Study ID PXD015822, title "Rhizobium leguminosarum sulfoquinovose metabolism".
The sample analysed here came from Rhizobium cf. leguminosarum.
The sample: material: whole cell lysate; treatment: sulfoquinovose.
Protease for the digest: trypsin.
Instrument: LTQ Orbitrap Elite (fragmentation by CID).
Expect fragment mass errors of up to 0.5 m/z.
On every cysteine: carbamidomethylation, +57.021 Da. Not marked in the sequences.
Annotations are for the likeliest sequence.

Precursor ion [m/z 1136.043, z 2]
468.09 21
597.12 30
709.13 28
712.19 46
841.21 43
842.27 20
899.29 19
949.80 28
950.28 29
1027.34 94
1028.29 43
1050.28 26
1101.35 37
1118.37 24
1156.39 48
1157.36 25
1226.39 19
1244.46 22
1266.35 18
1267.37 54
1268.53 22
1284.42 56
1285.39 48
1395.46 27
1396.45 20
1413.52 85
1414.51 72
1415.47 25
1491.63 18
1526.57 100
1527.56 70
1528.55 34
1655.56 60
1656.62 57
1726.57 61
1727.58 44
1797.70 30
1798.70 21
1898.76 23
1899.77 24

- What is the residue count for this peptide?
  Its length is 20 residues.

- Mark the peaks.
  1526.57 → y12
1027.34 → y8
1413.52 → y11
1414.51 → y11 13C
1527.56 → y12 13C
1726.57 → y14
1655.56 → y13
1656.62 → y13 13C
1284.42 → y10
1267.37 → y10-NH3
1156.39 → y9
1285.39 → y10 13C
712.19 → y6
1727.58 → y14 13C
841.21 → y7
1028.29 → y8 13C
597.12 → y5
1797.70 → y15
950.28 → y16++
1395.46 → y11-H2O
1050.28 → y18++
1157.36 → y9 13C
1899.77 → y16 13C
1898.76 → y16
1268.53 → y10-NH3 13C
1244.46 → b12
468.09 → y4
1798.70 → y15 13C
842.27 → y7 13C
899.29 → y15++
1226.39 → b12-H2O
1266.35 → y10-H2O

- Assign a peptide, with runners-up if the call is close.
  TASITAAELEQEWEDEAHLK, near certain, 99%

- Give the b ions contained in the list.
  b12.

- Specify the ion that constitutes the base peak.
  It is y12 at m/z 1526.57: the last 12 residues (LEQEWEDEAHLK), charge 1+.

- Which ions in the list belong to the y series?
  y4, y5, y6, y7, y8, y9, y10, y11, y12, y13, y14, y15, y16 and y18.

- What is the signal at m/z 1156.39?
  m/z 1156.39 = y9; the last 9 residues (EWEDEAHLK), charge 1+.